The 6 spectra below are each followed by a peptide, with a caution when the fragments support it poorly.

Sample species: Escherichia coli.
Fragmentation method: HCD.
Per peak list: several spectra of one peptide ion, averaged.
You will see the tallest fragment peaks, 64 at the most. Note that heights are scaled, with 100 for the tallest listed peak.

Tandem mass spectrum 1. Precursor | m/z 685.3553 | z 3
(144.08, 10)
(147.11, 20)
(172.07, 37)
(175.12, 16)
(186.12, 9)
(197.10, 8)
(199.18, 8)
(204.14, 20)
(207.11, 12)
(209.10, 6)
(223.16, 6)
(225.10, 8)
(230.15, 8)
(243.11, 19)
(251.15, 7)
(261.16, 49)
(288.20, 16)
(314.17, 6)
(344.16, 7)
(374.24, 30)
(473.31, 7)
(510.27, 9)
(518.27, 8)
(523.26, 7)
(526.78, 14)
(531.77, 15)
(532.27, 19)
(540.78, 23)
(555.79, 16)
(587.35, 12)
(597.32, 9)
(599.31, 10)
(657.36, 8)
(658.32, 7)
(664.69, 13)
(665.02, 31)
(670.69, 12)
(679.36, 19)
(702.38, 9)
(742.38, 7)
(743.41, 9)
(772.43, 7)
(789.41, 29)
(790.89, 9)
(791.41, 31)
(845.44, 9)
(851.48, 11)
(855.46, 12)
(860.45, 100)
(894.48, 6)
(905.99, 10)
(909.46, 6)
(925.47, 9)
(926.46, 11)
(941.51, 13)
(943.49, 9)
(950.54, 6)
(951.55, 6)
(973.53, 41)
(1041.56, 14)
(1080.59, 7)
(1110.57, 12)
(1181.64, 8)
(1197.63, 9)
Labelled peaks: 147.11: y1, 204.14: y2, 261.16: y3, 374.24: y4, 473.31: y5, 587.35: y6, 702.38: y7, 789.41: y8, 860.45: y9, 973.53: y10, 555.79: y11²⁺, 1197.63: y12, 599.31: y12²⁺, 791.41: y16²⁺, 186.12: y2-H2O, 926.46: b9-H2O, 532.27: b10-H2O²⁺, 679.36: parent-H2O³⁺, 197.10: internal-SH-CO, 223.16: internal-HI-CO, 225.10: internal-SH, 251.15: internal-HI
Call: QATK(co2)GEVVSHIASDNVLGGK (very strong, 99%)

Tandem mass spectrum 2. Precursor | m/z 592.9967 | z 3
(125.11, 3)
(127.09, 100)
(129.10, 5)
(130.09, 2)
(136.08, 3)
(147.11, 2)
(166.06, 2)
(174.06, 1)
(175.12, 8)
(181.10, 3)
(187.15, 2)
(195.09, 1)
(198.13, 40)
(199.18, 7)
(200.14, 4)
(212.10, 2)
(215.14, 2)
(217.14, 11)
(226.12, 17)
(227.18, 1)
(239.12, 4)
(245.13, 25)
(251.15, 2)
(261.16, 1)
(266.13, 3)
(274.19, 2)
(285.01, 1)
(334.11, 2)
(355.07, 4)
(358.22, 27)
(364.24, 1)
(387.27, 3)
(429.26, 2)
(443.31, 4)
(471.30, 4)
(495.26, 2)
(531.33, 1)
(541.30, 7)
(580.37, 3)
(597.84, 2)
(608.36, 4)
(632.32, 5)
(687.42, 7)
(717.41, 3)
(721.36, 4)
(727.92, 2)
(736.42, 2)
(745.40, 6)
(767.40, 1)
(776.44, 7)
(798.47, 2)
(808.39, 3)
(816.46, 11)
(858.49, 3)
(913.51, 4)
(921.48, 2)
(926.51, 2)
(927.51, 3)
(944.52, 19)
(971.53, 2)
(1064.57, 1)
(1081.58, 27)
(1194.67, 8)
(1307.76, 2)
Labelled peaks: 175.12: y1, 274.19: y2, 387.27: y3, 687.42: y6, 816.46: y7, 944.52: y8, 1081.58: y9, 541.30: y9²⁺, 1194.67: y10, 597.84: y10²⁺, 1307.76: y11, 727.92: y12²⁺, 776.44: y13²⁺, 226.12: b2, 926.51: y8-H2O, 127.09: a1, 198.13: a2, 199.18: internal-LI-CO, 217.14: internal-PF-CO, 227.18: internal-LI, 245.13: internal-PF, 251.15: internal-IH, 261.16: internal-FL, 266.13: internal-HQ, 358.22: internal-PFL, 364.24: internal-LIH, 429.26: internal-APFL, 471.30: internal-PFLI, 608.36: internal-PFLIH, 736.42: internal-PFLIHQ
Call: (cam)-PAPFLIHQESNVIVR (very strong, 99%)

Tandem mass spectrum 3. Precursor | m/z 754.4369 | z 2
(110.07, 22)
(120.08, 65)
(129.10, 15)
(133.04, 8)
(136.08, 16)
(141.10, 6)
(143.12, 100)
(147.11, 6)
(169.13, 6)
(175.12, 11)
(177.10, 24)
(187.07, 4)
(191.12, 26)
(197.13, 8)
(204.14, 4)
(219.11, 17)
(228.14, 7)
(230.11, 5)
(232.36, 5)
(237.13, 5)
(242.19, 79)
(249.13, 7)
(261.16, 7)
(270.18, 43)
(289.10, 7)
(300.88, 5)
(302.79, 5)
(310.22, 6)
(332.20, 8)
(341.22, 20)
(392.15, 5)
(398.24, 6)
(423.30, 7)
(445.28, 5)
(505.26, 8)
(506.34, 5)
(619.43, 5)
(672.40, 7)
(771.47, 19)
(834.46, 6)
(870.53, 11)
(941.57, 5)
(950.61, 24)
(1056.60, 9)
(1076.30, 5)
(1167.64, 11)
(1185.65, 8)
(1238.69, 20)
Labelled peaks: 147.11: y1, 204.14: y2, 261.16: y3, 332.20: y4, 445.28: y5, 950.61: y10, 1167.64: y12, 1238.69: y13, 270.18: b2, 341.22: b3, 398.24: b4, 129.10: y1-H2O, 143.12: a1, 242.19: a2, 169.13: internal-PV-CO, 197.13: internal-PV, 228.14: internal-VAG, 289.10: internal-AGC(cam), 310.22: internal-VPI, 423.30: internal-PIVI, 506.34: internal-PVPIV, 133.04: imm. C(cam)
Call: (cam)-IVAGC(cam)PVPIVIAGGK (very strong, 99%)

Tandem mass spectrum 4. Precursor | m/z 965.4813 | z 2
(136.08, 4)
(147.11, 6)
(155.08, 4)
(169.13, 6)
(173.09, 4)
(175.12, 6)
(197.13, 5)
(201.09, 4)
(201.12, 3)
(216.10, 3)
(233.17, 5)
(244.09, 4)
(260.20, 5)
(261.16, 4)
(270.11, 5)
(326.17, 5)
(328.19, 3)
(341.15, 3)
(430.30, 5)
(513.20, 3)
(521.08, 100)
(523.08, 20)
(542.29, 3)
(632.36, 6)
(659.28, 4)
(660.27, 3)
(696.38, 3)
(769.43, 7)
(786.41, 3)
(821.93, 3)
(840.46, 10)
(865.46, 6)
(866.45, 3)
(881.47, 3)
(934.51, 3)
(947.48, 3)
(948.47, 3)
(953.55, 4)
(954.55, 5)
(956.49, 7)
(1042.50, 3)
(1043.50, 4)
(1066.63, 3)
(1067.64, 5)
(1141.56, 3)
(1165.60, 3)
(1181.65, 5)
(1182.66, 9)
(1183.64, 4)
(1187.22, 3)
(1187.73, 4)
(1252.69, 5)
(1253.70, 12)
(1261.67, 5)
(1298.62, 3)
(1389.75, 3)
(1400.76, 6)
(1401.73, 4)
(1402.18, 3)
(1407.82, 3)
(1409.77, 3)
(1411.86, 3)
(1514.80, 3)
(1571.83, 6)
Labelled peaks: 147.11: y1, 260.20: y2, 430.30: y4, 632.36: y6, 769.43: y7, 840.46: y8, 953.55: y9, 1066.63: y10, 1181.65: y11, 1252.69: y12, 1400.76: y13, 1514.80: y14, 1571.83: y15, 786.41: y15²⁺, 821.93: y16²⁺, 865.46: y17²⁺, 201.09: b2, 1298.62: b13, 270.11: b3-H2O, 341.15: b4-H2O, 513.20: b6-NH3, 660.27: b7-H2O, 173.09: a2, 956.49: parent-H2O²⁺, 216.10: internal-SAG, 954.55: y9 isotope
Call: EASAGNF(deam)ADLLAHSDGLIK (very strong, 99%)

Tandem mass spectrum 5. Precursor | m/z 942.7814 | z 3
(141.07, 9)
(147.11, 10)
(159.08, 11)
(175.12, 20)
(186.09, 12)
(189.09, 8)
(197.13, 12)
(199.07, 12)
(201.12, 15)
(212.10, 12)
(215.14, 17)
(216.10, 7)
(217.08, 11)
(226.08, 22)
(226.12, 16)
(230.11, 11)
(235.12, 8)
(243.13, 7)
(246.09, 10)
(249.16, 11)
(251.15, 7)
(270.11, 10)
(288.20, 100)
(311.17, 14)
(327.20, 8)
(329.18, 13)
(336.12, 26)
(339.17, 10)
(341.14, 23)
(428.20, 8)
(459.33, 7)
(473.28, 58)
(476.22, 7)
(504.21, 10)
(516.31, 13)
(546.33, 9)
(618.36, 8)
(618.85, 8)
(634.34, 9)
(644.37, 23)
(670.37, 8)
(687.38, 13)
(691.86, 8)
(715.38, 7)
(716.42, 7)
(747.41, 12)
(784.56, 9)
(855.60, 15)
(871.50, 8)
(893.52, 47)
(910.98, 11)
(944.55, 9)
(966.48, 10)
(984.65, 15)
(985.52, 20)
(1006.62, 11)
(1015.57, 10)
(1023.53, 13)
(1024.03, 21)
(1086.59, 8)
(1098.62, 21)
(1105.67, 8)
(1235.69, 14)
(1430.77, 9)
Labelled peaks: 175.12: y1, 288.20: y2, 516.31: y4, 644.37: y5, 871.50: y7, 1098.62: y9, 1235.69: y10, 618.36: y10²⁺, 715.38: y12²⁺, 910.98: y15²⁺, 1023.53: y17²⁺, 966.48: y16-NH3²⁺, 341.14: internal-PQD, 504.21: internal-PQDY, 1024.03: y17²⁺ isotope
Call: MASENM(ox)TPQDYIGHHLNNLQLDLR (weak, 45%) or M(ox)ASENMTPQDYIGHHLNNLQLDLR (weak, 40%)

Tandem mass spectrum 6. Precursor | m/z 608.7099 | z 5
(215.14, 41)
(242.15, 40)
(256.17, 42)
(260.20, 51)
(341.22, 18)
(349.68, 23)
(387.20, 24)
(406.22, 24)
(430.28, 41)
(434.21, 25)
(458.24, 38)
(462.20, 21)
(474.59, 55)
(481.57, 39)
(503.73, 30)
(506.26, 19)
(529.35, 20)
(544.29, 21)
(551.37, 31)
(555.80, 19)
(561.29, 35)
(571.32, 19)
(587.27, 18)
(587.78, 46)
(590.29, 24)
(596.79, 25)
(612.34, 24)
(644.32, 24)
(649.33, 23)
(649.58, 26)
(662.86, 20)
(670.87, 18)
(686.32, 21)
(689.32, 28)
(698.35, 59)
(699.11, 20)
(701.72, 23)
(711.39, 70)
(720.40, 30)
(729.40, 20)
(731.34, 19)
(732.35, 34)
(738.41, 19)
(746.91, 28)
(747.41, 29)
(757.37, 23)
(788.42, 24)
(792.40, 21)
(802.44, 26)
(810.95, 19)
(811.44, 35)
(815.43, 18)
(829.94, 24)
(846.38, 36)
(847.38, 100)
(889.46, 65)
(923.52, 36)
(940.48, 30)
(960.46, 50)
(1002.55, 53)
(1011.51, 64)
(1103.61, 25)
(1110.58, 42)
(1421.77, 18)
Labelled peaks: 260.20: y2, 561.29: y5, 698.35: y6, 349.68: y6²⁺, 811.44: y7, 406.22: y7²⁺, 940.48: y8, 1011.51: y9, 506.26: y9²⁺, 1110.58: y10, 555.80: y10²⁺, 612.34: y11²⁺, 662.86: y12²⁺, 1421.77: y13, 711.39: y13²⁺, 474.59: y13³⁺, 746.91: y14²⁺, 815.43: y15²⁺, 242.15: b3, 341.22: b4, 434.21: b9²⁺, 747.41: y14²⁺ isotope
Call: AAVVHSGGM(cam)DEVSLHAPTIVAELHDGEIK (moderate, 65%) or AAVVH(cam)SGGMDEVSLHAPTIVAELHDGEIK (very weak, 25%)